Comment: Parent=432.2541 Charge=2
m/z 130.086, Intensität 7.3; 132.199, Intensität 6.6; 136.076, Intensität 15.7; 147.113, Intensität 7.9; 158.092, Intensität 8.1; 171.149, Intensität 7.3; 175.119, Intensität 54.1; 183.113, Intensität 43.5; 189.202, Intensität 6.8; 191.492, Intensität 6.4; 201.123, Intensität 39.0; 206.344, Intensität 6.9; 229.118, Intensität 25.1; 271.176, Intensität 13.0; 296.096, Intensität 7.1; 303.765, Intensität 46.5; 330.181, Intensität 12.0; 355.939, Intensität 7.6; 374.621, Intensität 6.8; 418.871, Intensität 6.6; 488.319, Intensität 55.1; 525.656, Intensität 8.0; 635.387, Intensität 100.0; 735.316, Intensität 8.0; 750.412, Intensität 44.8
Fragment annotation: 175.119 [y1 +R]; 488.319 [y4 +SLI]; 635.387 [y5 +F]; 750.412 [y6 +D]; 229.118 [b2 +LD]; 158.092 [y1-NH3]; 271.176 [y2-NH3]; 201.123 [a2]
Peptide call: LDFSLIR, probability 99%
Modifications: none
Molecular formula: C40H66N10O11
Calculated monoisotopic mass: 862.4913 Da
Mass error: +2.8 ppm
Explained intensity: 62%
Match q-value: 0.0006
Source protein: Bifunctional purine biosynthesis protein ATIC (ATIC, F7C555)
Protein positions: 91-97
Protein's organism: Equus caballus
Residues the ladder does not order: S4-I6

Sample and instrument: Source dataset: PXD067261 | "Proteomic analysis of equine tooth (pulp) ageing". The material is from Equus caballus. The proteins had been digested by trypsin. Spectra were acquired on Q Exactive HF.